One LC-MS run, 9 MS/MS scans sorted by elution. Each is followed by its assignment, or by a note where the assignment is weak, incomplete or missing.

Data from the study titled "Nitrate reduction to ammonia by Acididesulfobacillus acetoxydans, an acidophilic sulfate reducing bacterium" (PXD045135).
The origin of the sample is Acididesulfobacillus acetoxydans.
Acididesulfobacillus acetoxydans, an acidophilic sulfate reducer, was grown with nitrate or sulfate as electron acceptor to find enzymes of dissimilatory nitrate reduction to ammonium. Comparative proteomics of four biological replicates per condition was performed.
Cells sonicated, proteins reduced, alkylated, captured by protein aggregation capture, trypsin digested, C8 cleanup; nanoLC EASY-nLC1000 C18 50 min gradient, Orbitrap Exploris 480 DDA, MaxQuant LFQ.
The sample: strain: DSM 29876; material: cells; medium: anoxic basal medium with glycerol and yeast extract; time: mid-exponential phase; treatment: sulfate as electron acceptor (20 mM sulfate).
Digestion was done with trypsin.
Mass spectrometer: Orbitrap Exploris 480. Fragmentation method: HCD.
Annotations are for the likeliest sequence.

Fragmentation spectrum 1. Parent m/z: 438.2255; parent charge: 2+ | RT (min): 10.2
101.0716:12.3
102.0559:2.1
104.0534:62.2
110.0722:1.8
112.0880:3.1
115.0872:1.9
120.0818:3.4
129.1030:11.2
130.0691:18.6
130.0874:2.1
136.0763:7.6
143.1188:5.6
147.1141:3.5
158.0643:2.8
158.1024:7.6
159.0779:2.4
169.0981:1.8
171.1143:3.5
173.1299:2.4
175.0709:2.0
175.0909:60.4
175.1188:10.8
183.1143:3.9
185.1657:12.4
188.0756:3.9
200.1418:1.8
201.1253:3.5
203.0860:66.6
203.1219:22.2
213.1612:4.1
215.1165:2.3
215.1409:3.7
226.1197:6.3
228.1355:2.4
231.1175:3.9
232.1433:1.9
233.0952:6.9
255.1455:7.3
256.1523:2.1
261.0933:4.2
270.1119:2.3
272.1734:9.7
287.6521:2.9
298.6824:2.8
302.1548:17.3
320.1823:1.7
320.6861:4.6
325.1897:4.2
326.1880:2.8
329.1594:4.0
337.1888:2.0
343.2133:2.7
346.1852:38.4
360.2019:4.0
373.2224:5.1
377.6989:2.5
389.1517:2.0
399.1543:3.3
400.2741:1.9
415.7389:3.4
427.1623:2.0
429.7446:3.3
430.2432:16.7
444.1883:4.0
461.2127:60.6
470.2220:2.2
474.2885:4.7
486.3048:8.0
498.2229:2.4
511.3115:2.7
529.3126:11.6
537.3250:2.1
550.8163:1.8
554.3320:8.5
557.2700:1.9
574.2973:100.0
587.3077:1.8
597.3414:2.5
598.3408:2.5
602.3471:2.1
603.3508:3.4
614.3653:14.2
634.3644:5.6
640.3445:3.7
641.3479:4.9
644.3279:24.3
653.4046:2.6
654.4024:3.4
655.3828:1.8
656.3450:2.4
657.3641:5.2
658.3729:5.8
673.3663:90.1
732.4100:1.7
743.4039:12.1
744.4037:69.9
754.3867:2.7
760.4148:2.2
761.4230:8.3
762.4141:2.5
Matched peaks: 175.1188 is y1 +R, 232.1433 is y2 +G, 346.1852 is y3 +N, 461.2127 is y4 +D, 574.2973 is y5 +I, 287.6521 is y5++, 673.3663 is y6 +V, 337.1888 is y6++, 744.4037 is y7 +A, 203.0860 is b2 +MA, 302.1548 is b3 +V, 215.1165 is y2-NH3, 329.1594 is y3-NH3, 444.1883 is y4-NH3, 557.2700 is y5-NH3, 656.3450 is y6-NH3, 175.0909 is a2, 143.1188 is int(AV-CO), 171.1143 is int(AV), 185.1657 is int(VI-CO), 213.1612 is int(VI), 104.0534 is immonium M, 112.0880 is immonium R-NH3
Top hit: MAVIDNGR
ID confidence: 0.99
Mods: none
Calculated monoisotopic mass: 874.4331 Da
From protein: 4Fe-4S ferredoxin, iron-sulfur binding domain protein (DEACI_1576, A0A8S0VWI9)
Organism: Acididesulfobacillus acetoxydans
Further peaks fit a co-eluting peptide: KTVPAGVQVSAPR [z=3] - 272.1734 is y2, 343.2133 is y3, 430.2432 is y4, 529.3126 is y5, 554.3320 is b6, 653.4046 is b7

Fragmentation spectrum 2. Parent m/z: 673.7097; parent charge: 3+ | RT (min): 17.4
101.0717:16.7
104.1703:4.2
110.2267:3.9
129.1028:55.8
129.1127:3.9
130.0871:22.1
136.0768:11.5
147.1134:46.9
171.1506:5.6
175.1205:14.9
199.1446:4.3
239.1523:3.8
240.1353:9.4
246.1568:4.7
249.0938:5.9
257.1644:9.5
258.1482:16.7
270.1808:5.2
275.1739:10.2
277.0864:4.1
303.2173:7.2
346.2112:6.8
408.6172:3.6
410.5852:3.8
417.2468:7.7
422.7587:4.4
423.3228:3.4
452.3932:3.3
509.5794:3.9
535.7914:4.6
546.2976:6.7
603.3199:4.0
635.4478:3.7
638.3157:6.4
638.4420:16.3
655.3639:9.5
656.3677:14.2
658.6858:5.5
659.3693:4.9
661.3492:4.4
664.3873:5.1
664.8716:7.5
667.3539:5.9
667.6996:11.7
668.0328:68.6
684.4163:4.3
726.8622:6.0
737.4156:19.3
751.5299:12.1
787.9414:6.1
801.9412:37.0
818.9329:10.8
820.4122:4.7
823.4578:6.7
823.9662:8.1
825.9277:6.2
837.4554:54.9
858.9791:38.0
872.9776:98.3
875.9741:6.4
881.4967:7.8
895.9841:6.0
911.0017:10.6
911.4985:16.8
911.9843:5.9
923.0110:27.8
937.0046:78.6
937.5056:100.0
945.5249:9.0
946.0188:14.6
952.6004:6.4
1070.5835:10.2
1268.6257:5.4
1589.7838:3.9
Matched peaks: 147.1134 is y1 +K, 275.1739 is y2 +Q, 346.2112 is y3 +A, 417.2468 is y4 +A, 546.2976 is y5 +E, 726.8622 is y14++, 825.9277 is y16++ +VV, 638.4420 is b6, 751.5299 is b7 +L, 952.6004 is b10 +SGG, 737.4156 is b14++, 801.9412 is b15++ +E, 837.4554 is b16++ +A, 872.9776 is b17++ +A, 937.0046 is b18++ +Q, 129.1028 is y1-H2O, 130.0871 is y1-NH3, 257.1644 is y2-H2O, 258.1482 is y2-NH3, 667.6996 is parent-H2O+++, 668.0328 is parent-NH3+++, 171.1506 is int(VV-CO), 199.1446 is int(VV), 270.1808 is int(VVA), 101.0717 is immonium Q, 129.1127 is immonium R, 136.0768 is immonium Y, 937.5056 is b18++ 13C
Top hit: VLRVVALSGGYSRDEAAQK
ID confidence: 0.99
Mods: none
Calculated monoisotopic mass: 2018.0909 Da
From protein: fructose-bisphosphate aldolase (DEACI_0562, A0A8S0WYF7)
Organism: Acididesulfobacillus acetoxydans

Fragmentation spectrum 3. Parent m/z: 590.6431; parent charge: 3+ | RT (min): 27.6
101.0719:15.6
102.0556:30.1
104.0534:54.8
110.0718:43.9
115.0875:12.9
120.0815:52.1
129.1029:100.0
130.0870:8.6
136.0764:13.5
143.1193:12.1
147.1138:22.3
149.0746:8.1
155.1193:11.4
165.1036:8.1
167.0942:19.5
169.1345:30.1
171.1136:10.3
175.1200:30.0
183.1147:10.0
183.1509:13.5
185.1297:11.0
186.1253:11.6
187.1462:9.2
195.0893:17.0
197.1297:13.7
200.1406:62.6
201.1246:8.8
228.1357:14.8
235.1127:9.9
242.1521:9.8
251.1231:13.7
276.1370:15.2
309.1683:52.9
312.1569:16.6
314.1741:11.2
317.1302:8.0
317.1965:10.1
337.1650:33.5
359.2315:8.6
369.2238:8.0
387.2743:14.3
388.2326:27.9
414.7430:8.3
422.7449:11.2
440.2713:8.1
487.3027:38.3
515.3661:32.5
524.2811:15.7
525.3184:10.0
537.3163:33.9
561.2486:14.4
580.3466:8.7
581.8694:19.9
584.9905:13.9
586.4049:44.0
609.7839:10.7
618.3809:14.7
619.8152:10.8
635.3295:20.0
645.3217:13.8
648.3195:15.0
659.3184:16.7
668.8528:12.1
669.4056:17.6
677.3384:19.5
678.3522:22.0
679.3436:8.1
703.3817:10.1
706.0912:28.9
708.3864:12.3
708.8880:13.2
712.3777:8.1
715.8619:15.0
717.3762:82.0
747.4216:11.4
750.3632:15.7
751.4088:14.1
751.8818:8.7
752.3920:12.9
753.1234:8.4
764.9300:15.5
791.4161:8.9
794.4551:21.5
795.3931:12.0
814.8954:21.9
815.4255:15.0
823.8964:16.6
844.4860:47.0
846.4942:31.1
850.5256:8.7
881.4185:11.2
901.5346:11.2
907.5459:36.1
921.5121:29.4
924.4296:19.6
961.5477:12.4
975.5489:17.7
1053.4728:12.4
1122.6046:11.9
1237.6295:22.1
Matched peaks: 175.1200 is y1 +R, 387.2743 is y3 +VL, 515.3661 is y4 +K, 586.4049 is y5 +A, 359.2315 is y6++ +M, 846.4942 is y7 +E, 975.5489 is y8 +E, 1122.6046 is y9 +F, 1237.6295 is y10 +D, 668.8528 is y11++ +V, 717.3762 is y12++ +P, 524.2811 is y13+++ +H, 337.1650 is b4, 648.3195 is b7 +PVD, 795.3931 is b8 +F, 924.4296 is b9 +E, 1053.4728 is b10 +E, 414.7430 is y7-H2O++, 708.3864 is y12-H2O++, 115.0875 is a2, 309.1683 is a4, 312.1569 is int(PVD), 102.0556 is immonium E, 104.0534 is immonium M, 110.0718 is immonium H, 120.0815 is immonium F, 708.8880 is y12-H2O++ 13C
Top hit: AAGHPVDFEEMAKVLR
ID confidence: 0.99
Mods: none
Calculated monoisotopic mass: 1768.8930 Da
From protein: Global transcriptional regulator CodY (codY, A0A8S0XCK3)
Organism: Acididesulfobacillus acetoxydans

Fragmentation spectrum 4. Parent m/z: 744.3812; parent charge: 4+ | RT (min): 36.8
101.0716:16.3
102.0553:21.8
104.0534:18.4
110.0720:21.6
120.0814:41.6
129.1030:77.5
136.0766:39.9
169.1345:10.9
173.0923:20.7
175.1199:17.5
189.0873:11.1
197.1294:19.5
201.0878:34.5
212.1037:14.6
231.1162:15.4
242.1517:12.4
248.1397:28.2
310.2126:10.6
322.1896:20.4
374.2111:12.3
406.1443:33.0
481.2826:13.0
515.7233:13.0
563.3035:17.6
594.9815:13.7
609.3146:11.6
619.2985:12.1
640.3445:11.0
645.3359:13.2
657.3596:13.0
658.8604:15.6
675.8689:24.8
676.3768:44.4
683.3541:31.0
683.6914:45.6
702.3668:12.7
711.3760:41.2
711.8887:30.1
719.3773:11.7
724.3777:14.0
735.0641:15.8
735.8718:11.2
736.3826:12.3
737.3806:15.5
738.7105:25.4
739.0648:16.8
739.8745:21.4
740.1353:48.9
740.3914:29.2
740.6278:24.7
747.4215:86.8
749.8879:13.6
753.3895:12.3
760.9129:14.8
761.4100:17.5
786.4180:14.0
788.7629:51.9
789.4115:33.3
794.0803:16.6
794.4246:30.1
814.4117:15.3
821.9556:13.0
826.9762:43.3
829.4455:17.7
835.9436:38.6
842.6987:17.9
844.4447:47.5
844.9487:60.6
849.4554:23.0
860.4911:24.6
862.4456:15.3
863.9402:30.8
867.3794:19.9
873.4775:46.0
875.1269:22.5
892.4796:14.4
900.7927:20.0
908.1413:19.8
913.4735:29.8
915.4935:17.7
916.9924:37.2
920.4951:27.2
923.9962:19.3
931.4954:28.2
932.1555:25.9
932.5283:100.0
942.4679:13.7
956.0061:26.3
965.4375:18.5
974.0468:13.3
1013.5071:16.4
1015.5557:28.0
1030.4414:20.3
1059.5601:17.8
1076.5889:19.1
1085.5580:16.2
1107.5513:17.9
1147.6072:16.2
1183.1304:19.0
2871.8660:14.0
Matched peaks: 563.3035 is y4, 676.3768 is y5 +L, 747.4215 is y6 +A, 374.2111 is y6++, 860.4911 is y7 +I, 481.2826 is y8++ +T, 1076.5889 is y9 +D, 1147.6072 is y10 +A, 844.4447 is y15++, 788.7629 is y21+++, 129.1030 is y1-H2O, 1059.5601 is y9-NH3, 835.9436 is y15-NH3++, 406.1443 is b3-NH3, 101.0716 is a1, 248.1397 is a2, 739.8745 is parent-H2O++++, 740.1353 is parent-NH3++++, 310.2126 is int(PVI), 102.0553 is immonium E, 104.0534 is immonium M, 110.0720 is immonium H, 120.0814 is immonium F, 740.3914 is parent-NH3++++ 13C, 844.9487 is y15++ 13C
Top hit: QFM[Oxidation]STPVIMVHPNDTIADTIALMREK
ID confidence: 0.75
Competing matches: QFMSTPVIM[Oxidation]VHPNDTIADTIALMREK (prob. 0.10)
The site of the modification is ambiguous.
From protein: CBS domain protein (DEACI_0430, A0A8S0WVR3)
Organism: Acididesulfobacillus acetoxydans

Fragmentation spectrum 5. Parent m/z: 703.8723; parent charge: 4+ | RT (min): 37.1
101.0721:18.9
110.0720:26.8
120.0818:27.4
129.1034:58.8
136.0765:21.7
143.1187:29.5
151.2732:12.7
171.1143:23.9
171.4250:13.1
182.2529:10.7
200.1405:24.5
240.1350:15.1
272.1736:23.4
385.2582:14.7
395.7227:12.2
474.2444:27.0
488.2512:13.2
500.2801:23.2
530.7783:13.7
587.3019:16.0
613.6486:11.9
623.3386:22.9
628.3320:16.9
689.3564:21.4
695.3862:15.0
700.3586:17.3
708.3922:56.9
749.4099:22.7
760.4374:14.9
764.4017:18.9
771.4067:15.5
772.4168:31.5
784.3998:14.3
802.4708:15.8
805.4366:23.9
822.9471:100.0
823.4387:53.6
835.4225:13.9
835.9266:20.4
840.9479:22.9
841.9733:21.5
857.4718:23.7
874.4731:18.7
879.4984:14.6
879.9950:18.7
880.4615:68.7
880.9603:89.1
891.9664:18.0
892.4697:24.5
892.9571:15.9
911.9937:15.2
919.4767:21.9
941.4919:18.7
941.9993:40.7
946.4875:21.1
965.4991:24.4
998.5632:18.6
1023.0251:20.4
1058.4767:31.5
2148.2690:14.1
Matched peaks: 272.1736 is y2 +PR, 385.2582 is y3 +I, 500.2801 is y4 +D, 628.3320 is y5 +Q, 488.2512 is y12+++, 880.4615 is y15++ +PSL, 587.3019 is y15+++, 965.4991 is y17++ +GI, 171.1143 is b2 +AV, 892.9571 is b17++, 143.1187 is a2, 101.0721 is immonium Q, 136.0765 is immonium Y, 880.9603 is y15++ 13C
Top hit: AVADLAQDVGIPSLRDYGITEQDIPR
ID confidence: 0.90
Mods: none
Calculated monoisotopic mass: 2811.4403 Da
From protein: Alcohol dehydrogenase (DEACI_1273, A0A8S0X475)
Organism: Acididesulfobacillus acetoxydans

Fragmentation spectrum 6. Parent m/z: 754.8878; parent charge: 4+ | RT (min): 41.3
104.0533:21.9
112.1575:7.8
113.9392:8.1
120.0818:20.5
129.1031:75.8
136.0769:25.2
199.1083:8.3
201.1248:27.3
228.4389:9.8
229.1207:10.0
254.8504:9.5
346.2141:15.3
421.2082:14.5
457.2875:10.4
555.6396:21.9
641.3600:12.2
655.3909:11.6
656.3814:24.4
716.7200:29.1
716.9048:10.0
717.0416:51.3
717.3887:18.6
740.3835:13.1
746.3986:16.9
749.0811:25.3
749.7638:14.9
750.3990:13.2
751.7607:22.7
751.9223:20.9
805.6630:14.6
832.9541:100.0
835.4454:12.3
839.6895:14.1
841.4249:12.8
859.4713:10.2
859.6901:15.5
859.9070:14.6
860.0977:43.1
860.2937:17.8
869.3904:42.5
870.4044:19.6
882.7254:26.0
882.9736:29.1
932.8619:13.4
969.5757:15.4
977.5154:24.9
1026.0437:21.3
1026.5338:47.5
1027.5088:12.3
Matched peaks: 457.2875 is y8++, 655.3909 is y12++, 832.9541 is y15++ +PEE, 555.6396 is y15+++, 977.5154 is y18++ +GTM, 1026.0437 is y19++ +P, 716.7200 is y20+++ +P, 869.3904 is b7, 750.3990 is parent-H2O++++, 104.0533 is immonium M, 120.0818 is immonium F, 136.0769 is immonium Y
Top hit: MGFDRVYPPGTMPEEPIADLRRDLGLA
ID confidence: 0.60
Competing matches: something else (prob. 0.40)

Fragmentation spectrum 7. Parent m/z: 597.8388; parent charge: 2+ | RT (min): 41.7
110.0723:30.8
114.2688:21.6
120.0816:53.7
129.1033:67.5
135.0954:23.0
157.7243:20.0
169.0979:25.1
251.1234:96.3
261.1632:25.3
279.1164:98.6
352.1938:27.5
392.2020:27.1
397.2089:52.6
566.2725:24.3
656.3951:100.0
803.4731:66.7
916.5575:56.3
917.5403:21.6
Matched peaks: 656.3951 is y6, 803.4731 is y7 +F, 916.5575 is y8 +I, 279.1164 is b2 +MF, 392.2020 is b3 +I, 129.1033 is y1-H2O, 251.1234 is a2, 169.0979 is int(PA), 261.1632 is int(FI), 397.2089 is int(PAID), 120.0816 is immonium F
Top hit: MFIFPAIDLK
ID confidence: 0.90
Mods: none
Calculated monoisotopic mass: 1193.6519 Da
From protein: 1-(5-phosphoribosyl)-5-[(5-phosphoribosylamino)methylideneamino] imidazole-4-carboxamide isomerase (hisA, A0A8S0XCF9)
Organism: Acididesulfobacillus acetoxydans

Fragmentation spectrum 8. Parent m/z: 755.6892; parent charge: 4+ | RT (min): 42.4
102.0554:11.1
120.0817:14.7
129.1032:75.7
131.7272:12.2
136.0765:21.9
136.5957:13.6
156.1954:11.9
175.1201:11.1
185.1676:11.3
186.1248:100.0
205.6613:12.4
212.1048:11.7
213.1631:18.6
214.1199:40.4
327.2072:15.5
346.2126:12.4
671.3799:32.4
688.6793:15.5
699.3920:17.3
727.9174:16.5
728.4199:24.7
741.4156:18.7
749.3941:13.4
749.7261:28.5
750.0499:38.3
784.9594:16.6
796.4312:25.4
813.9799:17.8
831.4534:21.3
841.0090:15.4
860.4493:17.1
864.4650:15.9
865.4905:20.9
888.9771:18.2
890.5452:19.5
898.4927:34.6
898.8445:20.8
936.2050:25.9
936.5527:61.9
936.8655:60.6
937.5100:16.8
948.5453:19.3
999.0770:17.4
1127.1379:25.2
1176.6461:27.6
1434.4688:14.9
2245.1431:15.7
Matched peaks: 346.2126 is y3 +AQK, 671.3799 is y12++, 727.9174 is y13++ +L, 841.0090 is y15++ +LL, 890.5452 is y16++ +V, 1127.1379 is y20++, 1176.6461 is y21++ +V, 865.4905 is y23+++ +NK, 898.4927 is y24+++ +V, 936.2050 is y25+++ +I, 214.1199 is b2 +NV, 327.2072 is b3 +I, 129.1032 is y1-H2O, 186.1248 is a2, 102.0554 is immonium E, 120.0817 is immonium F, 728.4199 is y13++ 13C
Top hit: NVIVNKVEQTDVLLLGTFRQLGHVAQK
ID confidence: 0.90
Mods: none
Calculated monoisotopic mass: 3018.6978 Da
From protein: Dihydropteroate synthase (DEACI_0549, A0A8S0Y1S9)
Organism: Acididesulfobacillus acetoxydans

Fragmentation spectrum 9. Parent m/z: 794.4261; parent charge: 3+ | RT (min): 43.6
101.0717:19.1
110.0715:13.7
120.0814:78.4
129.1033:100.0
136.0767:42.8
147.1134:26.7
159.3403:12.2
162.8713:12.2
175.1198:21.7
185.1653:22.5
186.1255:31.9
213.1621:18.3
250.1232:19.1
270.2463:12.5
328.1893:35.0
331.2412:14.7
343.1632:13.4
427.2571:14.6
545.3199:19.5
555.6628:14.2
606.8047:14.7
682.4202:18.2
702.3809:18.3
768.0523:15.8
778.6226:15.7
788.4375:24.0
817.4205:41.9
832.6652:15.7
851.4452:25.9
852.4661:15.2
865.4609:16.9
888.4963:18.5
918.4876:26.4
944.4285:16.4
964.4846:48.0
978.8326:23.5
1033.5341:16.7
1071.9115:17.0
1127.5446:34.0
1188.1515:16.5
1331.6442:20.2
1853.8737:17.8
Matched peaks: 147.1134 is y1 +K, 331.2412 is y3 +AI, 702.3809 is y6 +DQQ, 817.4205 is y7 +D, 964.4846 is y8 +F, 1127.5446 is y9 +Y, 1331.6442 is y11 +GF, 213.1621 is b2 +IV, 328.1893 is b3 +D, 427.2571 is b4 +V, 682.4202 is b7 +LAA, 129.1033 is y1-H2O, 185.1653 is a2, 101.0717 is immonium Q, 120.0814 is immonium F, 136.0767 is immonium Y
Top hit: IVDVLAAPGLTGFYFDDQQAIK
ID confidence: 0.90
Mods: none
Calculated monoisotopic mass: 2380.2315 Da
From protein: methylaspartate ammonia-lyase (DEACI_0128, A0A8S0WDS4)
Organism: Acididesulfobacillus acetoxydans